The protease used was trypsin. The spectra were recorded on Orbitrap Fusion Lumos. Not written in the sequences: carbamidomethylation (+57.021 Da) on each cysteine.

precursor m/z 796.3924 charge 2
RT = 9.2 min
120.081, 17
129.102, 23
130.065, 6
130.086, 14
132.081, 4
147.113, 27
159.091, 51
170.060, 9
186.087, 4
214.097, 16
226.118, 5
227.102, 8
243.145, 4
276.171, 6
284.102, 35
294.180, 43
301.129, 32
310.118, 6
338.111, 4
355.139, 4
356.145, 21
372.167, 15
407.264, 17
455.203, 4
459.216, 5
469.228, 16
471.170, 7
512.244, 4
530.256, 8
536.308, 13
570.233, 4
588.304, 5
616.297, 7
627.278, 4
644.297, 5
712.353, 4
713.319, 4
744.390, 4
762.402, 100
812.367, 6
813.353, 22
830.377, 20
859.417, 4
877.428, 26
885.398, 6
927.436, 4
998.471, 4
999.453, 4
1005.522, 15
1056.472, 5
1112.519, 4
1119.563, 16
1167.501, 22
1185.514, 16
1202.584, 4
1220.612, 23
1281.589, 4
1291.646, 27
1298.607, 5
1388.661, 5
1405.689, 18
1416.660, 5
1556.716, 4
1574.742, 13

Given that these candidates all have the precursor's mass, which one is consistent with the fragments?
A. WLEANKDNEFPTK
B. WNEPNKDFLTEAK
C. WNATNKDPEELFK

Best fit: C

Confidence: firm
Ions assigned:
| m/z | ion |
|---|---|
| 120.081 | Imm-F |
| 129.102 | y1-H2O |
| 130.086 | y1-NH3 |
| 147.113 | y1 |
| 159.091 | Imm-W |
| 186.087 | internal-NA |
| 227.102 | internal-PE |
| 243.145 | internal-NK |
| 276.171 | y2-H2O |
| 284.102 | b2-NH3 |
| 294.180 | y2 |
| 301.129 | b2 |
| 355.139 | b3-NH3 |
| 356.145 | internal-PEE |
| 372.167 | b3 |
| 407.264 | y3 |
| 455.203 | b4-H2O |
| 459.216 | internal-TNKD |
| 469.228 | internal-PEEL |
| 471.170 | internal-DPEE |
| 536.308 | y4 |
| 570.233 | b5-NH3 |
| 616.297 | internal-PEELF |
| 744.390 | y6-H2O |
| 762.402 | y6 |
| 812.367 | b7-H2O |
| 813.353 | b7-NH3 |
| 830.377 | b7 |
| 859.417 | y7-H2O |
| 877.428 | y7 |
| 927.436 | b8 |
| 1005.522 | y8 |
| 1056.472 | b9 |
| 1119.563 | y9 |
| 1167.501 | b10-H2O |
| 1185.514 | b10 |
| 1220.612 | y10 |
| 1291.646 | y11 |
| 1298.607 | b11 |
| 1388.661 | y12-NH3 |
| 1405.689 | y12 |